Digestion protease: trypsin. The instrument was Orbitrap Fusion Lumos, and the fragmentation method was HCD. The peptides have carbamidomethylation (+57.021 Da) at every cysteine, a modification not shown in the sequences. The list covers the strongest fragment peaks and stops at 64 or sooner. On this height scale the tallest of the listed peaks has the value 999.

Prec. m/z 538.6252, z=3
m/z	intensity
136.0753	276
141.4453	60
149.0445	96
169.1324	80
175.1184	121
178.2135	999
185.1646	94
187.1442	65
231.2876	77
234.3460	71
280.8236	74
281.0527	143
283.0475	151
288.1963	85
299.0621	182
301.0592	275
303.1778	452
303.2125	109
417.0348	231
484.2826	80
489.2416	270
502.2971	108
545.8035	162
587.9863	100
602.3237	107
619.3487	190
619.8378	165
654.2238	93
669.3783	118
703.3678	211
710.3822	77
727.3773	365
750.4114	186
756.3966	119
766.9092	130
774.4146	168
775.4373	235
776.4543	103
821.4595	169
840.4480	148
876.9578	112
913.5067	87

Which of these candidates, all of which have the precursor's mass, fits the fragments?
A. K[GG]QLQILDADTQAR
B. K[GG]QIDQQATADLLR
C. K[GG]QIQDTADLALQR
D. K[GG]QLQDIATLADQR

Option D: K[GG]QLQDIATLADQR. Matched b and y ion counts: 2 for A, 3 for B, 4 for C and 9 for D.

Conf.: 99%
Peaks accounted for:
y1 175.12
y2 303.18
b3 484.28
y4 489.24
y5 602.32
y6 703.37
b5 727.38
y7-H2O 756.40
y7 774.41
b6 840.45